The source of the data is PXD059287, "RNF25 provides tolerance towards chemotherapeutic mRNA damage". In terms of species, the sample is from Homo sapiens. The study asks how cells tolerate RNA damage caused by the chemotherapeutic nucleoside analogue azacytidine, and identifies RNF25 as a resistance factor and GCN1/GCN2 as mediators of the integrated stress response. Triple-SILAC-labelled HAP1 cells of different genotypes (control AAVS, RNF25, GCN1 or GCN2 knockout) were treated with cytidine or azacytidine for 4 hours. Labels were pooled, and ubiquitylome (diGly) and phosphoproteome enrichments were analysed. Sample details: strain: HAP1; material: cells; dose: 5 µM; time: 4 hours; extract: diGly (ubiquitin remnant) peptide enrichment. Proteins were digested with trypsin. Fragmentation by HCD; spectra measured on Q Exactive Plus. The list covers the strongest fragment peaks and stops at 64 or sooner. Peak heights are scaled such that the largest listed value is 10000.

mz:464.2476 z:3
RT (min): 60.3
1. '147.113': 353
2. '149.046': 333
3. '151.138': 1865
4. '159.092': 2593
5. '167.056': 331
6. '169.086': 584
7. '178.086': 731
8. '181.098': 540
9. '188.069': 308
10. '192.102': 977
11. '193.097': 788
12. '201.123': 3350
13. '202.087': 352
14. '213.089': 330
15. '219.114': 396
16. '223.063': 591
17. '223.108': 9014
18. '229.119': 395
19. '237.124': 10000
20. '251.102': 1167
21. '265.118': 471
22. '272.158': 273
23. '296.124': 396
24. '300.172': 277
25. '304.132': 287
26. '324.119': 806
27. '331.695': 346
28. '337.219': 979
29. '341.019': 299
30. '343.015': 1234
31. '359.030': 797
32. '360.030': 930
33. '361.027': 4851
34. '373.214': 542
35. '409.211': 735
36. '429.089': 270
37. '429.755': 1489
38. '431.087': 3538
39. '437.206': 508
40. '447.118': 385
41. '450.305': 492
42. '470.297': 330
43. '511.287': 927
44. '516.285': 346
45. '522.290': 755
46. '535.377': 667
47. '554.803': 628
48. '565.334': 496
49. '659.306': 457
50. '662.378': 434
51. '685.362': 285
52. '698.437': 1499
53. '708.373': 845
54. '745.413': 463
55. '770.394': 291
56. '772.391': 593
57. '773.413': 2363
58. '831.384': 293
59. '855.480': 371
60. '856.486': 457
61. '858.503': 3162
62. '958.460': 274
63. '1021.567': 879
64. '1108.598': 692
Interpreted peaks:
  151.138 y1
  159.092 Imm-W
  237.124 a2
  265.118 b2
  331.695 y5^2
  337.219 y2
  373.214 y6-H2O^2
  429.755 y7-H2O^2
  450.305 y3
  511.287 y8-H2O^2
  554.803 y9-H2O^2
  565.334 y4
  662.378 y5
  745.413 y6-H2O
  858.503 y7-H2O
  1021.567 y8-H2O
  1108.598 y9-H2O
Top hit: TYSYLTPDLWK[Label:2H(4)]
Estimated confidence: secure
Also possible: none in contention
Calculated monoisotopic mass: 1389.7118 Da
Error: +6.6 ppm
Matched intensity: 37%
Bond coverage: 6 of 10
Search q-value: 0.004
Taxon: Homo sapiens
Order not fixed by the main ion series: T1-Y2, S3-T6